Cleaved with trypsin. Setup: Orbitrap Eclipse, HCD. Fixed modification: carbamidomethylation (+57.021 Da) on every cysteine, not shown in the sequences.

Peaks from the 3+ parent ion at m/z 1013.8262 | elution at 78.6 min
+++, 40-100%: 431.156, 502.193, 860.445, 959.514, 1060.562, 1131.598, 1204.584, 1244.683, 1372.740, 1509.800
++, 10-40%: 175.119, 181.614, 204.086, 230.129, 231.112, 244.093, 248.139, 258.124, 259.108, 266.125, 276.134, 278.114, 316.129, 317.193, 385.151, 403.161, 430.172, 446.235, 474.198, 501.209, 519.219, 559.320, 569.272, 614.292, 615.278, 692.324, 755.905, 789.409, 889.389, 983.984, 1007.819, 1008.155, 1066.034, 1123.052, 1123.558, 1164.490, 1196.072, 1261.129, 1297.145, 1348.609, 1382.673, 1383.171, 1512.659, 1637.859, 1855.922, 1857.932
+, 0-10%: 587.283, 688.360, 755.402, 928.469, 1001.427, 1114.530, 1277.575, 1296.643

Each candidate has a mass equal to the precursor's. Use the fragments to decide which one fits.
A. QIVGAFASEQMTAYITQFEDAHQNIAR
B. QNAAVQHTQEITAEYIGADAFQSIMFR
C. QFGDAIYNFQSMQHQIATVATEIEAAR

Candidate C: QFGDAIYNFQSMQHQIATVATEIEAAR. Ion types: b and y; matched: 1 for A, 3 for B and 25 for C.

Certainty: 0.99
Annotation:
175.119: y1
244.093: int. GDA
248.139: a2
258.124: b2-H2O
259.108: b2-NH3
266.125: int. QH
276.134: b2
278.114: int. YN
316.129: b3-NH3
317.193: y3
430.172: b4-H2O
431.156: b4-NH3
446.235: y4
501.209: b5-H2O
502.193: b5-NH3
519.219: b5
559.320: y5
614.292: b6-H2O
615.278: b6-NH3
688.360: y6
755.402: y14++
755.905: y14++ isotope
789.409: y7
860.445: y8
889.389: b15-H2O++
928.469: y17++
959.514: y9
983.984: y18-NH3++
1007.819: prec-H2O+++
1008.155: prec-NH3+++
1060.562: y10
1066.034: y19++
1114.530: y20-NH3++
1123.052: y20++
1123.558: y20++ isotope
1131.598: y11
1196.072: y21-NH3++
1204.584: y21++
1244.683: y12
1261.129: y22++
1296.643: y23++
1297.145: y23++ isotope
1372.740: y13
1382.673: y25++
1509.800: y14
1512.659: b13-H2O
1637.859: y15
1855.922: y17